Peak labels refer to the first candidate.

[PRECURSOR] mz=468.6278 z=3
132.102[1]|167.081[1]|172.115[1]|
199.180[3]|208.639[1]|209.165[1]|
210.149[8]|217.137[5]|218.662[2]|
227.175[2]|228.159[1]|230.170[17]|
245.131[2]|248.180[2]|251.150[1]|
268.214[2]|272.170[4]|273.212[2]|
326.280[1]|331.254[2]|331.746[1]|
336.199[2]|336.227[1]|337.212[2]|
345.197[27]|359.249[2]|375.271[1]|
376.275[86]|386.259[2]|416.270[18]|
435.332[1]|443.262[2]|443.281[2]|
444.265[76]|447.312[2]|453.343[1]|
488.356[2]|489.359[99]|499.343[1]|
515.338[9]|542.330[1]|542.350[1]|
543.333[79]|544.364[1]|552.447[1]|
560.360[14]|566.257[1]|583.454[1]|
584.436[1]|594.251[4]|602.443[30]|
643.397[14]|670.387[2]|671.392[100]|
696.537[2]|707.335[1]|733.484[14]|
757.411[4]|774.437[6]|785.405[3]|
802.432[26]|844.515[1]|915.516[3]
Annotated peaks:
mz,ion
376.275,y1
489.359,y2
602.443,y3
733.484,y4
345.197,b1
444.265,b2
543.333,b3
671.392,b4
802.432,b5
915.516,b6
359.249,y1-NH3
584.436,y3-H2O
844.515,y5-NH3
785.405,b5-NH3
416.270,a2
515.338,a3
643.397,a4
774.437,a5
199.180,internal LI-CO
217.137,internal ML-CO
227.175,internal LI
245.131,internal ML
230.170,intact tag
Sequence: [TMT6plex]-DVVQMLIK[TMT6plex] (0.99)
Modified residues: a TMT 6/10/11-plex tag on the N-terminus and a TMT 6/10/11-plex tag on K8; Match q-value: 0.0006; From protein: Integrin-linked kinase (Ilk, Q9NHC7); Residues: 81-88; Species: Drosophila melanogaster; Measured neutral mass: 1402.862 Da

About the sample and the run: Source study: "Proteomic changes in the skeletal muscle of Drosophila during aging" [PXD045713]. Taxonomy: Drosophila melanogaster. Conditions of this sample: run type: fraction series; strain: w1118; material: thorax (skeletal muscle), male; mixed conditions: age 1 week and 8 weeks; fraction: 7. Proteins were digested with trypsin. Run on Orbitrap Fusion, fragmented with HCD.